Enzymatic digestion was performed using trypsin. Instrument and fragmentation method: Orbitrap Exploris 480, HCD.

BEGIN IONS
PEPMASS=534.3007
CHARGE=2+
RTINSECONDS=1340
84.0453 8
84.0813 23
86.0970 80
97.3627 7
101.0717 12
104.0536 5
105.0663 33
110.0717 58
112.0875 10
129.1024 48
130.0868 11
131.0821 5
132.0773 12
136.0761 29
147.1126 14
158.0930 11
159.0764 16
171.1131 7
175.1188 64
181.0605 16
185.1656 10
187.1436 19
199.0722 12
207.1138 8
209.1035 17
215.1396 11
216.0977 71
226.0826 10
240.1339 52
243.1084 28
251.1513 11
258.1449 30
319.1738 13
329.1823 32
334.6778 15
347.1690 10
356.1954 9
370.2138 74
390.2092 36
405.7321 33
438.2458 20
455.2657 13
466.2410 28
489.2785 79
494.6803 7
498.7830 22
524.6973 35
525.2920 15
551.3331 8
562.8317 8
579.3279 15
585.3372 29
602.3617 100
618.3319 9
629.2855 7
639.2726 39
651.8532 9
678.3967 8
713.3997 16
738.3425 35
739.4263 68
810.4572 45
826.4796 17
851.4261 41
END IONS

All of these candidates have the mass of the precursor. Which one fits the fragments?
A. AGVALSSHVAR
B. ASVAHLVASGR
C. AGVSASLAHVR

Answer: B, ASVAHLVASGR. The number of matched b and y ions is 2 for A, 17 for B and 2 for C.

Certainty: 0.99
Peak assignments:
m/z 86.10: immonium L/I
m/z 110.07: immonium H
m/z 112.09: immonium R-NH3
m/z 131.08: a2
m/z 158.09: y1-NH3
m/z 159.08: b2
m/z 171.11: int. VA
m/z 175.12: y1
m/z 209.10: int. AH
m/z 216.10: int. ASG
m/z 240.13: b3-H2O
m/z 251.15: int. HL
m/z 258.14: b3
m/z 319.17: y3
m/z 329.18: b4
m/z 370.21: y7++
m/z 390.21: y4
m/z 405.73: y8++
m/z 438.25: a5
m/z 455.27: y9++
m/z 466.24: b5
m/z 489.28: y5
m/z 498.78: y10++
m/z 525.29: parent-H2O++
m/z 551.33: a6
m/z 579.33: b6
m/z 585.34: y6-NH3
m/z 602.36: y6
m/z 678.40: b7
m/z 739.43: y7
m/z 810.46: y8